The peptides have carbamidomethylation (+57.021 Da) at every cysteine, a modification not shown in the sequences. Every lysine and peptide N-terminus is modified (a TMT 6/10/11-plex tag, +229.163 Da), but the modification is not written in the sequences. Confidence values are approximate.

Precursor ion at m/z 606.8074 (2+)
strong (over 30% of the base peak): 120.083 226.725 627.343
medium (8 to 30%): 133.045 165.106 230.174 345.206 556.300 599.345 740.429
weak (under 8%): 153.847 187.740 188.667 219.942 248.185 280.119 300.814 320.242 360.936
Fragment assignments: 345.206 b1 +D, 556.300 b3 +PN, 627.343 b4 +A, 740.429 b5 +I, 120.083 F immonium, 133.045 C(cam) immonium, 230.174 cleaved tag
Matches:
* DPNAIFCF, 99%
Calculated mass: 1211.5848 Da | Precursor mass error: +12.7 ppm | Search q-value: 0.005

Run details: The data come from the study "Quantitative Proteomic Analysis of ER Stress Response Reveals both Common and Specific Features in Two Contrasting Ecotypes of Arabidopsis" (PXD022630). The sample originates from Arabidopsis thaliana. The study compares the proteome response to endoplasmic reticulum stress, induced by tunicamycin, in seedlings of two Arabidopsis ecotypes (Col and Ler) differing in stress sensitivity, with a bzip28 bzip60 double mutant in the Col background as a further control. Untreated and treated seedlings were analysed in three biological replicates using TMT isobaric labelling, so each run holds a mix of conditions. The sample: material: whole seedlings. Proteins were proteolysed with trypsin. Instrument: Q Exactive; fragmentation: HCD.